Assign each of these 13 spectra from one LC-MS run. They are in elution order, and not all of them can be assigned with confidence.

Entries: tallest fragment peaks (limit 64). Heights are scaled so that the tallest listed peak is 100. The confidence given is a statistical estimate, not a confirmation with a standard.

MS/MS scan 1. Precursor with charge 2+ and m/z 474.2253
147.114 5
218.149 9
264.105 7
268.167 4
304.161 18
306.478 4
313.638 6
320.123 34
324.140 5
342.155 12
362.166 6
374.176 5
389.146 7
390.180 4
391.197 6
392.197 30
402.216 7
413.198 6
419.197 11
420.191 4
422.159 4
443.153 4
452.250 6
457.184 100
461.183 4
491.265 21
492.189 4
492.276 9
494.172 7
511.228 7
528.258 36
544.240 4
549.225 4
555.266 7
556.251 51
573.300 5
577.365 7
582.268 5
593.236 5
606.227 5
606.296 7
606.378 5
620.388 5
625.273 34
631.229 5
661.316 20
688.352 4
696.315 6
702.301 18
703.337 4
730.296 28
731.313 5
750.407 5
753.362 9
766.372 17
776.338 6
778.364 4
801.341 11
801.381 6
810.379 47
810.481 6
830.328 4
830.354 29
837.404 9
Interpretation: HGFDVC(+71.04)AK - firm, 99%
Annotated peaks: y1 (147.11), y2 (218.15), int GFD (320.12), b3-18 (324.14), b3 (342.16), y3 (392.20), b4 (457.18), y4 (491.27), a5 (528.26), b5 (556.25), y5 (606.30), a6 (702.30), b6 (730.30), y6 (753.36), b7 (801.34), y7 (810.38)

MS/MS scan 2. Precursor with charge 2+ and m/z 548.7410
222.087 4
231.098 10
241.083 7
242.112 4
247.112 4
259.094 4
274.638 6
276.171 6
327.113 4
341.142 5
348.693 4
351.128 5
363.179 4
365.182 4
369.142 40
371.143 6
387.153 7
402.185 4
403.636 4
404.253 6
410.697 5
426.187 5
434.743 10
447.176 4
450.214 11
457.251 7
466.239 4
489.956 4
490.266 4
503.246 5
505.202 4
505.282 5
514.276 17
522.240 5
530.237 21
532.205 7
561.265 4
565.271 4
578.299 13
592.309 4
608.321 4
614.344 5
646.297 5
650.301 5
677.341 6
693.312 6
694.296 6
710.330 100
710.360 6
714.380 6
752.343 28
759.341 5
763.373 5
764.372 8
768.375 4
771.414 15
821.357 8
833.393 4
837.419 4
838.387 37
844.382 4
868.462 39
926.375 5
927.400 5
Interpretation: EEQYPC(+71.04)TR - good, 90%
Annotated peaks: a2 (231.10), b2-18 (241.08), b2 (259.09), y2 (276.17), b3-18 (369.14), b3 (387.15), y6-18^2 (410.70), y3 (450.21), y4-17 (530.24), b4-18 (532.21), y5-17 (693.31), y5 (710.33), y6-17 (821.36), y6 (838.39)

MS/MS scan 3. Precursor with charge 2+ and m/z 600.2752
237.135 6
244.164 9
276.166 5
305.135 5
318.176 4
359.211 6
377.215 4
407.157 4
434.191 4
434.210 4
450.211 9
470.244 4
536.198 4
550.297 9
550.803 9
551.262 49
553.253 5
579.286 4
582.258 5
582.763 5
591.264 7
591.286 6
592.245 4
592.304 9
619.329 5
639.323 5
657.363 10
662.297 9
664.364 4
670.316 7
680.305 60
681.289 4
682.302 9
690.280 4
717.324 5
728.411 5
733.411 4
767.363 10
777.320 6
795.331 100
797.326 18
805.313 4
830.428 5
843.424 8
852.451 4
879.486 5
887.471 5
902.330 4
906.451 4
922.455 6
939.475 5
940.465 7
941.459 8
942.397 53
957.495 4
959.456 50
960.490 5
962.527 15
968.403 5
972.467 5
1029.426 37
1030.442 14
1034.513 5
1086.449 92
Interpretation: IGSFDETC(+71.04)TR - firm, 99%
Annotated peaks: y2 (276.17), int GSFD (407.16), y3 (450.21), y4 (551.26), p-18^2 (591.26), y5-18 (662.30), y5 (680.31), y6-18 (777.32), y6 (795.33), y7 (942.40), y8 (1029.43), y9 (1086.45)

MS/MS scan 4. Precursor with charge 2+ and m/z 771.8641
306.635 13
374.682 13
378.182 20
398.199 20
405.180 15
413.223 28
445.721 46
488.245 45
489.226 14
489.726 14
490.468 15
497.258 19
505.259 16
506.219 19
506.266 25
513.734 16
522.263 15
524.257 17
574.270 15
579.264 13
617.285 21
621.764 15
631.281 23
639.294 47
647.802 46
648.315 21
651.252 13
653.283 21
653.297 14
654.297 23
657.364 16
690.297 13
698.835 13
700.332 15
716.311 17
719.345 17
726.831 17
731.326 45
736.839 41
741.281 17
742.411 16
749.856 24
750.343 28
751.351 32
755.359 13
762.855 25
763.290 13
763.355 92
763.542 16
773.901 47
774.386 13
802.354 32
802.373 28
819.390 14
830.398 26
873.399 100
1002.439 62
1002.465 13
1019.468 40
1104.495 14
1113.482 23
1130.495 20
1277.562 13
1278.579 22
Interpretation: FTFQEAANEC(+71.04)RR - firm, 99%
Annotated peaks: b3-18 (378.18), int FQE (405.18), y7^2 (445.72), y3-17 (488.25), y3 (505.26), b4 (524.26), y9^2 (574.27), y4-17 (617.29), y10-17^2 (639.29), y10^2 (647.80), b5 (653.30), y5-17 (731.33), p-18^2 (762.86), p-17^2 (763.36), y6-17 (802.35), y6 (819.39), y7-17 (873.40), y8-17 (1002.44), y8 (1019.47), y9-17 (1130.50), y10-17 (1277.56)

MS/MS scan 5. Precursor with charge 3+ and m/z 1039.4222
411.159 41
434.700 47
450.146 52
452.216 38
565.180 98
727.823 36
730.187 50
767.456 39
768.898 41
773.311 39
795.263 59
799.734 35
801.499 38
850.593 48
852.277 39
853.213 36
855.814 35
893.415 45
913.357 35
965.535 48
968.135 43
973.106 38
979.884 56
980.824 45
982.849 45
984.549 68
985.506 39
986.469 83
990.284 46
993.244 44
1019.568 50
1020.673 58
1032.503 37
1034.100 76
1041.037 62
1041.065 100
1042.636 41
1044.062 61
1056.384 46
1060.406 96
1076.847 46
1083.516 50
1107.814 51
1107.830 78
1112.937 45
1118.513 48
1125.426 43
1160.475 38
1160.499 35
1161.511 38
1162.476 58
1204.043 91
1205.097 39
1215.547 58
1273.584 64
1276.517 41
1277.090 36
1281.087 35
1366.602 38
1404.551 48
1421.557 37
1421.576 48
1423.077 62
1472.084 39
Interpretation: C(+71.04)TC(+71.04)DETGYSGATC(+71.04)HNSIYEPSC(+71.04)EAYK - good, 90%
Annotated peaks: y7^2 (434.70), b3 (450.15), b4 (565.18), b6 (795.26), b7 (852.28), b18^2 (1060.41), y9 (1160.50), y20^2 (1161.51), y10 (1273.58), y22^2 (1276.52)

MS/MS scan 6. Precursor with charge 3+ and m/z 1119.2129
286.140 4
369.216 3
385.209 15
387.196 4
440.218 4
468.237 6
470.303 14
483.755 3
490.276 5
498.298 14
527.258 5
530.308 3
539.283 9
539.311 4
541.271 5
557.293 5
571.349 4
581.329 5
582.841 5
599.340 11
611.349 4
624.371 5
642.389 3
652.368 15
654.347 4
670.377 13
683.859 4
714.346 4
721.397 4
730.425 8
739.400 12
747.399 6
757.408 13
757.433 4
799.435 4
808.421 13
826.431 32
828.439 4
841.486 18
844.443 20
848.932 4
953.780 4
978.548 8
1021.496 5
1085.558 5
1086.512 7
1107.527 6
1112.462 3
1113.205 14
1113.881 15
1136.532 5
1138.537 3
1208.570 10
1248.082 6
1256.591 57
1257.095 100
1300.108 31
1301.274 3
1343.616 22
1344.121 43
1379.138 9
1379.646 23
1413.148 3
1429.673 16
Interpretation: VLDGLTASSPGSGSSSGSNSGGGAGSGSVHPAGTAGVLR - good, 90%
Annotated peaks: int LDG (286.14), b4 (385.21), b5 (498.30), y11-18^2 (530.31), y11^2 (539.31), b6-18 (581.33), b6 (599.34), b7-18 (652.37), b7 (670.38), b8-18 (739.40), y17^2 (747.40), b8 (757.41), b9-18 (826.43), y9 (841.49), b9 (844.44), y10 (978.55), b12 (1085.56), y26^2 (1107.53), p-18^3 (1113.21), y30-17^2 (1248.08), y30^2 (1256.59), y30^2 isotope (1257.10), y31^2 (1300.11), y32^2 (1343.62), y32^2 isotope (1344.12), y33^2 (1379.14), y33^2 isotope (1379.65), y34^2 (1429.67)

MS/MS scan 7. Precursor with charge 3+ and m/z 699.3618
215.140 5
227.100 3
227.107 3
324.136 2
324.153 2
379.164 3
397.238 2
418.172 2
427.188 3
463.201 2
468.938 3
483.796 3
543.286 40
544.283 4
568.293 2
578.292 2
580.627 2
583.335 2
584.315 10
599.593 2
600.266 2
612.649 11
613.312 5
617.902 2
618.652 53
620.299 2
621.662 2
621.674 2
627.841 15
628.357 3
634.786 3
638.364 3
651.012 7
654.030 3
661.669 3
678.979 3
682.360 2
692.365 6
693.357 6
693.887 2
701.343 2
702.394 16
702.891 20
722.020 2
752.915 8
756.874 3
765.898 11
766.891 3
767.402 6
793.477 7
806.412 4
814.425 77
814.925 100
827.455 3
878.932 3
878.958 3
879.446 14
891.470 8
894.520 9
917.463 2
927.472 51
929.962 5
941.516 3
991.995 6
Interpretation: IEPEPFENC(+71.04)LLRPGSPAR - firm, 99%
Annotated peaks: a2 (215.14), y9^2 (483.80), y6 (584.32), int PEPFE (600.27), y16^3 (618.65), y11^2 (627.84), y17^3 (661.67), y12^2 (692.37), p-18^3 (693.36), b12^2 (756.87), y13^2 (765.90), y14^2 (814.43), y14^2 isotope (814.93), y16^2 (927.47), y17^2 (992.00)

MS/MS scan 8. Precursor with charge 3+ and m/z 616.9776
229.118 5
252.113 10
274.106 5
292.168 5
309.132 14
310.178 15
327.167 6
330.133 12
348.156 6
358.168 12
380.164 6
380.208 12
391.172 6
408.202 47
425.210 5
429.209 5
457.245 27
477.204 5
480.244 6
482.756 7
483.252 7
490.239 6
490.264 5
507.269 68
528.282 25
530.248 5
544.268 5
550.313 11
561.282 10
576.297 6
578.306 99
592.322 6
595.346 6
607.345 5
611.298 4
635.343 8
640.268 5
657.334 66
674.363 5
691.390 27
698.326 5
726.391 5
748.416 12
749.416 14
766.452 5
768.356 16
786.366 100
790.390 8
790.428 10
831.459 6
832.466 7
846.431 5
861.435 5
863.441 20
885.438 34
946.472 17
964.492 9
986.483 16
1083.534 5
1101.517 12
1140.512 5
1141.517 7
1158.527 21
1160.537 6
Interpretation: NHGVVALGDTVEEAFYK - firm, 99%
Annotated peaks: int VE (229.12), b2 (252.11), int GDT (274.11), y2-18 (292.17), b3 (309.13), y2 (310.18), int EEA (330.13), int EAF (348.16), a4 (380.21), b4-17 (391.17), b4 (408.20), y3 (457.25), b10^2 (482.76), b5-17 (490.24), b5 (507.27), y4 (528.28), a6 (550.31), b6-17 (561.28), b6 (578.31), p-17^3 (611.30), y5 (657.33), b7-17 (674.36), b7 (691.39), b8 (748.42), y6-18 (768.36), y6 (786.37), b9 (863.44), y7 (885.44), b10-18 (946.47), b10 (964.49), y8 (986.48), y9 (1101.52), y10-18 (1140.51), y10-17 (1141.52), y10 (1158.53)

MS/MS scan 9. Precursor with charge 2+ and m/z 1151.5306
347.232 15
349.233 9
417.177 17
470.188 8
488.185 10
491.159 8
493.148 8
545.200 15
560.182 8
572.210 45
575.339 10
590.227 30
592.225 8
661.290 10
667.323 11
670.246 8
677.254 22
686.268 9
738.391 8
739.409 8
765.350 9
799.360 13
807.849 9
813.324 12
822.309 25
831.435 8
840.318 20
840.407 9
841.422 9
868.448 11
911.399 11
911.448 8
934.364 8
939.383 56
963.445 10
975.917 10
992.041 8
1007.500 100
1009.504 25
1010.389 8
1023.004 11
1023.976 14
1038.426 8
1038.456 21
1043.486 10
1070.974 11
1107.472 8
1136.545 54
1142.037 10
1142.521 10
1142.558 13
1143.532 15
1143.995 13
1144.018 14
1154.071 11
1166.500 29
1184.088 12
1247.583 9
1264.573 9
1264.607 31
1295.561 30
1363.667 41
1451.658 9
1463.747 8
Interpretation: DGSC(+71.04)GVSYVVQEPGDYEVSIK - firm, 99%
Annotated peaks: y3 (347.23), b5 (491.16), b6-18 (572.21), y5 (575.34), b6 (590.23), b7 (677.25), y6 (738.39), b8-18 (822.31), b8 (840.32), b9 (939.38), y9 (1007.50), b10 (1038.46), y10 (1136.55), p-18^2 (1142.52), b11 (1166.50), y11-17 (1247.58), y11 (1264.61), b12 (1295.56), y12 (1363.67)

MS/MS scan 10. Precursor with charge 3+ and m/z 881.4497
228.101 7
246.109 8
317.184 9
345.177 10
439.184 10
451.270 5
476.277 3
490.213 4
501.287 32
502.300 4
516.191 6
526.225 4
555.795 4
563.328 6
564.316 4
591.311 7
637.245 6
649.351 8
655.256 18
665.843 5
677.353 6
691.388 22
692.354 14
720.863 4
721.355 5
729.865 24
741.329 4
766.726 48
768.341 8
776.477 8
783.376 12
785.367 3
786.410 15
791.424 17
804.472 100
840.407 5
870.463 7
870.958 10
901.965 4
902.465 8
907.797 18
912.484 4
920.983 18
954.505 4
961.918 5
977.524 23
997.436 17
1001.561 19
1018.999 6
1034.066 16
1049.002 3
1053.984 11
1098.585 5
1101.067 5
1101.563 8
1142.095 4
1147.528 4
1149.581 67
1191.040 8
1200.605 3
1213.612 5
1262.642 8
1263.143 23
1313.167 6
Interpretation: SSAVPPGLPVYLDLC(+71.04)YIPNHSNSK - tentative, 60%
Annotated peaks: b3-18 (228.10), b3 (246.11), a4 (317.18), b4 (345.18), y7 (783.38), y19^2 (1101.07), y19^2 isotope (1101.56), y20^2 (1149.58)
Probably co-isolated: LIQHAQIPPEDSEIITNM(+15.99)AHLGVPIVTDSTLR (4+, m/z 881.97): b5 (563.33), y5 (591.31), b6 (691.39), y6 (692.35), y7 (791.42), b7 (804.47), y9 (1001.56)

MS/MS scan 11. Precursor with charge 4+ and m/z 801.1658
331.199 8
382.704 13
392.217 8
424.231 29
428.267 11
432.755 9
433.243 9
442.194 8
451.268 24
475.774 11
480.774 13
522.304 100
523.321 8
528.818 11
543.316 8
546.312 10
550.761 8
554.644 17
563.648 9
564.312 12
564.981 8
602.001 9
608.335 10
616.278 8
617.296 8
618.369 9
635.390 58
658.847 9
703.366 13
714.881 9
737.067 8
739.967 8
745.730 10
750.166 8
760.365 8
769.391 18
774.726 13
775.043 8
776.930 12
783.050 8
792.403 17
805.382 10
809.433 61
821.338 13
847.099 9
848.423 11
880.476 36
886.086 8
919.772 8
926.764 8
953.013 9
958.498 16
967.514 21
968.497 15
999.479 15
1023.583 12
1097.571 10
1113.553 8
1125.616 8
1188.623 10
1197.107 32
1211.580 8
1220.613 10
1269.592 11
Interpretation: NSKPVHTTILNPHIHLMGDESAC(+71.04)IAYIR - good, 90%
Annotated peaks: b7^2 (382.70), b8-18^2 (424.23), y3 (451.27), b9-18^2 (480.77), y4 (522.30), b10^2 (546.31), y5-17 (618.37), y5 (635.39), b20^3 (745.73), b21^3 (774.73), b14^2 (776.93), y6-17 (792.40), y6 (809.43), y22^3 (847.10), b8-17 (848.42), y7 (880.48), y8 (967.51), b11-17 (1188.62), b22^2 (1197.11), y10 (1211.58)

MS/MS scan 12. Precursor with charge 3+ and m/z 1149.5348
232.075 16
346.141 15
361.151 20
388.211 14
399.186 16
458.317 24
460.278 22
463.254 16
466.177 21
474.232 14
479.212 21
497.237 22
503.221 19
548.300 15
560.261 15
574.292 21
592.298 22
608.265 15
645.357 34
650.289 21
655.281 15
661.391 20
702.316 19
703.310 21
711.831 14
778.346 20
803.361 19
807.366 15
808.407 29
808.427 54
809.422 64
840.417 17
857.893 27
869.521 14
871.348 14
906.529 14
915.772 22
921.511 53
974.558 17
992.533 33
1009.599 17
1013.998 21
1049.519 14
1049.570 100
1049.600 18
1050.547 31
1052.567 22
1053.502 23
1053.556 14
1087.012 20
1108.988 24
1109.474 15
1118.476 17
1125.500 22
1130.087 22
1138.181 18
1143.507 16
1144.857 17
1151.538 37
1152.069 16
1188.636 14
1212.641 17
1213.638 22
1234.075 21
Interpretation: LYDVTFENAGMYQC(+71.04)IAENTYGAIYANAELK - good, 90%
Annotated peaks: y4 (460.28), int YQC(+71.04) (466.18), b5-18 (574.29), b5 (592.30), y6 (645.36), y7 (808.43), y8 (921.51), y9 (992.53), y10 (1049.57), b9 (1053.50), y11 (1212.64), y11 isotope (1213.64)

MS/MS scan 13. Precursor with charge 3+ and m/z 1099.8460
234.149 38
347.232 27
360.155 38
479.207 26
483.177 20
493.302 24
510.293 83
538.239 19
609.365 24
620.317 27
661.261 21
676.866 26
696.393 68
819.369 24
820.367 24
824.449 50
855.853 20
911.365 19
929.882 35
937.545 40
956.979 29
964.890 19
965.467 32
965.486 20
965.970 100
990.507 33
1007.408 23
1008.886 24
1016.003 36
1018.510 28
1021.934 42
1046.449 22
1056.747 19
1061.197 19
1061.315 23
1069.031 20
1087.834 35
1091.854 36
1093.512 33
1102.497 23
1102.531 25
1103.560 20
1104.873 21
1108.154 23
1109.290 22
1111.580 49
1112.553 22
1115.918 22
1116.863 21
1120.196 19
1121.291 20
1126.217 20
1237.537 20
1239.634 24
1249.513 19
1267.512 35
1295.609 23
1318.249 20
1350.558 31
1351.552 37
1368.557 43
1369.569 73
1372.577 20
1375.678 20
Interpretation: AMFESQSEDELTPFDMSIQC(+71.04)IQSVYISK - good, 90%
Annotated peaks: y2 (234.15), y3 (347.23), int PFD (360.16), y4 (510.29), y5 (609.37), y10^2 (620.32), y11^2 (676.87), y6 (696.39), y7 (824.45), y8 (937.55), y16-17^2 (956.98), y16^2 (965.47), y17^2 (1016.00), y9 (1111.58), y10 (1239.63), b11-18 (1249.51), b11 (1267.51), b12-18 (1350.56), b12-17 (1351.55), b12 (1368.56)

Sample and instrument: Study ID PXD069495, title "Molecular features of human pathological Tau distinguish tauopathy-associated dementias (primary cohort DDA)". The sample was sourced from Homo sapiens. The sample: material: cerebral cortex; clinical group: Alzheimer disease; extract: sarkosyl-insoluble fraction. The proteins had been digested by trypsin. Run on timsTOF Pro.